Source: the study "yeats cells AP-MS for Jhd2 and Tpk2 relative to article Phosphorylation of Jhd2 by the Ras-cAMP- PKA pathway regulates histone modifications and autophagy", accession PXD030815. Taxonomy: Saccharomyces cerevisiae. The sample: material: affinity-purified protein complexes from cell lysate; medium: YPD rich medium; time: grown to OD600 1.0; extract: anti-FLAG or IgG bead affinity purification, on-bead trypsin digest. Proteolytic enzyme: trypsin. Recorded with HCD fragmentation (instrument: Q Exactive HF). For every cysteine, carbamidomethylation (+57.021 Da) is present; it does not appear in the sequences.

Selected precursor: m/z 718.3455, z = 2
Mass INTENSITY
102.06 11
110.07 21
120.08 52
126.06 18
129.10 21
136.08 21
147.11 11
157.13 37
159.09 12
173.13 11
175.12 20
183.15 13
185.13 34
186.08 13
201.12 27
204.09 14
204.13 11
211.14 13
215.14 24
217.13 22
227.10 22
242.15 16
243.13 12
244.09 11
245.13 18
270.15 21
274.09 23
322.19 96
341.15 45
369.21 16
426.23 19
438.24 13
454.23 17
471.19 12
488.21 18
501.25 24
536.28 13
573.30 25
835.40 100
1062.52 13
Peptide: FPENIPSDVDFR
Probability: 0.99
Molecular formula: C65H94N16O21 | Precursor error: -1.0 ppm | Intensity explained: 46% | Bond coverage: 7 of 11 | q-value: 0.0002 | From protein: Pescadillo homolog (NOP7, P53261) | Position in protein: 205-216 | Residues whose order the peaks leave open: F1-P2, P6-D8, V9-D10
Ions assigned:
102.06: imm. E
120.08: imm. F
175.12: y1
217.13: a2
245.13: b2
322.19: y2
341.15: internal PEN
454.23: internal PENI
471.19: b4-17
488.21: b4
536.28: y4
835.40: y7
1062.52: y9